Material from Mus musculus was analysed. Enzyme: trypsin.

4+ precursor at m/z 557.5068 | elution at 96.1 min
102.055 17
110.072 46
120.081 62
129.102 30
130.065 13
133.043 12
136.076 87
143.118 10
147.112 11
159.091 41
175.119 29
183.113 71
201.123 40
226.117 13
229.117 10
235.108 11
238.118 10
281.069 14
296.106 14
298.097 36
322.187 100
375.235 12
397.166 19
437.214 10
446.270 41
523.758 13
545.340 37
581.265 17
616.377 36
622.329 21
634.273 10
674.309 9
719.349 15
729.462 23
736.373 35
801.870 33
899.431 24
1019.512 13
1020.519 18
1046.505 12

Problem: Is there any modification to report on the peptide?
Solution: Yes. Modification(s): carbamidomethylation on C4.

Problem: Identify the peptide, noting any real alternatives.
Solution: EVVC[+57.0215]HPSAWDFYNGKDFR - 0.99

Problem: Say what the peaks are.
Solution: 102.055: a1+, 110.072: immonium H, 120.081: immonium F, 133.043: immonium C(cam), 136.076: immonium Y, 159.091: immonium W, 175.119: y1+, 201.123: a2+, 229.117: b2+, 298.097: int(C[+57.0215]H), 322.187: y2+, 397.166: int(VC[+57.0215]H), 437.214: y3+, 523.758: y8++, 581.265: y9++, 622.329: y5+, 674.309: y10++, 719.349: y6-NH3+, 736.373: y6+, 801.870: y13++, 899.431: y7+, 1046.505: y8+

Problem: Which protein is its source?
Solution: Angiotensin-converting enzyme (Ace, P09470), residues 959 to 976.

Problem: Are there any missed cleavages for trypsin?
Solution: 1 altogether: after K15.